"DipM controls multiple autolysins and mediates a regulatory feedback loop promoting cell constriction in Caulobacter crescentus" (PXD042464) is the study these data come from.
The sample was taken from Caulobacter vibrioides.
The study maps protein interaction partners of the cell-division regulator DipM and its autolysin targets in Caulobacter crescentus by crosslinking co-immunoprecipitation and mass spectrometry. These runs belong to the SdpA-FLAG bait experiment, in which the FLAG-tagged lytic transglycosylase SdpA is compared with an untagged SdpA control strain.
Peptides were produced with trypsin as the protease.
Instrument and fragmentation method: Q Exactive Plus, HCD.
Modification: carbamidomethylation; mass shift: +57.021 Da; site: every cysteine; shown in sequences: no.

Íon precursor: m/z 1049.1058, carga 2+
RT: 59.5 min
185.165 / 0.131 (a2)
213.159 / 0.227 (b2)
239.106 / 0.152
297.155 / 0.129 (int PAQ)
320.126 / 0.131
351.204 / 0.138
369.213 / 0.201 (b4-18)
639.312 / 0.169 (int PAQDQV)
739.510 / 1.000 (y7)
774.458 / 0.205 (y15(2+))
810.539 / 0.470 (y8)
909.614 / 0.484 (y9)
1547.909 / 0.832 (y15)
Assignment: LVSSYPAQDQVVAPGVLILK
Certainty: probable
PTMs: none | Molecular formula: C97H161N23O28 | Theoretical neutral mass: 2096.1881 Da | Explained intensity: 90% | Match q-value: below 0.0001 | Protein match: SbsA Ig-like domain-containing protein (CCNA_01080, A0A0H3C5H9) | Species: Caulobacter vibrioides | Residues the ladder does not order: L1-V2, S3-Y5, P6-V11, P14-K20